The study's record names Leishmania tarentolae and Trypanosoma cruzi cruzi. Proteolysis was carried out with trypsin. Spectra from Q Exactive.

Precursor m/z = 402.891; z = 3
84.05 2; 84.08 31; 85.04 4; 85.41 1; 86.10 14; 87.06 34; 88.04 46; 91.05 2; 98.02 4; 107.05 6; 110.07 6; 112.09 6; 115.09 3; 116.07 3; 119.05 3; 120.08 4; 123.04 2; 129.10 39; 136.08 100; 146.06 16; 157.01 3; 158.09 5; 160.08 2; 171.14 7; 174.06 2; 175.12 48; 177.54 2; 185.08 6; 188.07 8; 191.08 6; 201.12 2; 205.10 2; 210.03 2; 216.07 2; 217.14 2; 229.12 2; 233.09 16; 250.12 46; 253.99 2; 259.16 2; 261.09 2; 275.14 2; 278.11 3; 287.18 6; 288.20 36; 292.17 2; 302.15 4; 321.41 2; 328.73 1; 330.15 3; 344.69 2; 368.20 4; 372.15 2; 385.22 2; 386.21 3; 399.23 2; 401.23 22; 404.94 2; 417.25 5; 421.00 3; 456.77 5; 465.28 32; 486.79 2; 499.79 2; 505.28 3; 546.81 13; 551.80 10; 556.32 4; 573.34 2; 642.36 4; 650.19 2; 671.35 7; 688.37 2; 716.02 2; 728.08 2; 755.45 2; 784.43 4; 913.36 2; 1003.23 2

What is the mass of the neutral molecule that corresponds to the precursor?
A neutral mass of 1205.651 Da follows from (m/z − 1.00728) × 3.

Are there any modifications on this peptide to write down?
Nope.

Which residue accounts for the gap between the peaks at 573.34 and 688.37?
Between the peaks lies a gap of 115.03, matching aspartate (D), for which the residue mass is 115.03.

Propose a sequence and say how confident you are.
NYKLDRELR (prob. 0.99)

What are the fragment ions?
136.08: imm Y
175.12: y1+
88.04: imm D
250.12: a2+
288.20: y2+
87.06: a1+
465.28: y7++
84.08: imm K-NH3
401.23: y6++
86.10: imm L/I
546.81: y8++
671.35: y5-NH3+
112.09: imm R-NH3
287.18: y4++
417.25: y3+
158.09: y1-NH3+
456.77: y7-NH3++
784.43: y6-NH3+
556.32: y4-NH3+
278.11: b2+
399.23: y3-H2O+
292.17: int YK
385.22: int LDR
344.69: y5++
573.34: y4+
688.37: y5+
84.05: imm E-H2O
229.12: int LD
261.09: b2-NH3+
201.12: int LD-CO

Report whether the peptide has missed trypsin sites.
Cleavage was missed after K3 and R6, for a total of 2.

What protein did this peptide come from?
Uncharacterized protein (LtaPh_0704300, A0A640KEX5, Leishmania tarentolae), residues 91 to 99.

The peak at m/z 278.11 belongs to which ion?
That's b2+ at m/z 278.11, in other words the first 2 residues (NY), charge 1+.

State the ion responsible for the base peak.
m/z 136.08 is identified as imm Y, representing the immonium ion of tyrosine.